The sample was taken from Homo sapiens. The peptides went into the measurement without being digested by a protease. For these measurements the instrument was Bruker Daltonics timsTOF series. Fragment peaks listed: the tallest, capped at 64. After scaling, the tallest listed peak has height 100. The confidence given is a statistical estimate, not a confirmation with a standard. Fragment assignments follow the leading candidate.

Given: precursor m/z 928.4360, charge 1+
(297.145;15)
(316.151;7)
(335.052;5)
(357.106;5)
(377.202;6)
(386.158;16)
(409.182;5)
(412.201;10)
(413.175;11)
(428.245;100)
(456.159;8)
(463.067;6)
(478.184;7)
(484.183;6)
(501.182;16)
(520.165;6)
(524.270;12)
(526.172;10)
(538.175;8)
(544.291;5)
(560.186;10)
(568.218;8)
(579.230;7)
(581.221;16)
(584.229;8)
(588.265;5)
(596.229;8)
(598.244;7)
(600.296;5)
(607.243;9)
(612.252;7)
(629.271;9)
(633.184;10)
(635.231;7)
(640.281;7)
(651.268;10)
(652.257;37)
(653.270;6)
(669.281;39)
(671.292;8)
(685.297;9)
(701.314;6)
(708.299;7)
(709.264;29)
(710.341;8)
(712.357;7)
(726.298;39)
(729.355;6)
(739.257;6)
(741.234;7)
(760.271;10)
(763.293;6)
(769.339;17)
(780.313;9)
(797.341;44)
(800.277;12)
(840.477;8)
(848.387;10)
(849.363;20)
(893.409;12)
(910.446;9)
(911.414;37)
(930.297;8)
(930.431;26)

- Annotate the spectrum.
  [(428.245, "y5"), (501.182, "b5"), (598.244, "b6 +P"), (669.281, "b7 +A"), (726.298, "b8 +G"), (797.341, "b9 +A"), (710.341, "y8-18"), (581.221, "b6-17"), (651.268, "b7-18"), (652.257, "b7-17"), (708.299, "b8-18"), (709.264, "b8-17"), (780.313, "b9-17"), (769.339, "a9"), (911.414, "parent-17"), (653.270, "b7-17 isotope")]

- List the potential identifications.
  AEDANPAGAL - 99%

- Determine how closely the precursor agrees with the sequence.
  With a calculated m/z of 928.4371, the error comes to -1.1 ppm.

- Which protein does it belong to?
  Transcription elongation factor SPT6 (SUPT6H, Q7KZ85), residues 1080 to 1089.

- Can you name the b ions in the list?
  b5, b6, b7, b8 and b9.

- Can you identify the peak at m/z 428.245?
  You are looking at y5 at m/z 428.245, which corresponds to the last 5 residues (PAGAL), charge 1+.